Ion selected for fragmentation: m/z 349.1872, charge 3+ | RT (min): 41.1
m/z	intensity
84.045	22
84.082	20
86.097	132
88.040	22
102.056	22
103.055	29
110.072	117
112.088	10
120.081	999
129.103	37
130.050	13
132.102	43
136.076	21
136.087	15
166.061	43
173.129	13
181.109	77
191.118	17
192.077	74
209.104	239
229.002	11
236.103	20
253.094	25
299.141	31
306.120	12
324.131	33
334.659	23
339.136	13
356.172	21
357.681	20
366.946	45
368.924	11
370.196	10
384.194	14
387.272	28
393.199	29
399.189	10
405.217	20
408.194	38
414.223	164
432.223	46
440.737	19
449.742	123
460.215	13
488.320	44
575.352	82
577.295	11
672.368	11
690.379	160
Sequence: FAHDSTRVI
Chance of being right: 0.99
Lower-ranked matches: n/a
Modifications: none; Formula: C46H72N14O14; Matched intensity: 81%; Bonds covered: 8 of 8; Protein: Pumilio homolog 3 (PUM3, Q15397); Protein positions: 175-183
Matched peaks:
84.045	22	none
84.082	20	none
86.097	132	immonium L/I
88.040	22	immonium D
102.056	22	none
103.055	29	none
110.072	117	immonium H
112.088	10	immonium R-NH3
120.081	999	immonium F
129.103	37	none
130.050	13	none
132.102	43	y1
136.076	21	none
136.087	15	none
166.061	43	none
173.129	13	none
181.109	77	int(AH-CO)
191.118	17	a2
192.077	74	none
209.104	239	int(AH)
229.002	11	none
236.103	20	b4^2
253.094	25	int(HD)
299.141	31	none
306.120	12	none
324.131	33	int(AHD)
334.659	23	none
339.136	13	none
356.172	21	b3
357.681	20	none
366.946	45	none
368.924	11	none
370.196	10	none
384.194	14	none
387.272	28	y3
393.199	29	none
399.189	10	b7-H2O^2
405.217	20	y7-H2O^2
408.194	38	b7^2
414.223	164	y7^2
432.223	46	none
440.737	19	y8-H2O^2
449.742	123	y8^2
460.215	13	int(DSTR)
488.320	44	y4
575.352	82	y5
577.295	11	none
672.368	11	y6-H2O
690.379	160	y6

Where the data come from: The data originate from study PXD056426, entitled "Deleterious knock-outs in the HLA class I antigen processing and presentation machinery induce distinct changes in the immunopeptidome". Organism(s): Homo sapiens. Recorded for this sample: strain: HAP1; material: cultured cells; extract: HLA class I immunopeptides (W6/32 immunoprecipitation). Enzyme field: none; sample not digested. Spectra were acquired by HCD fragmentation; the instrument was Q Exactive HF.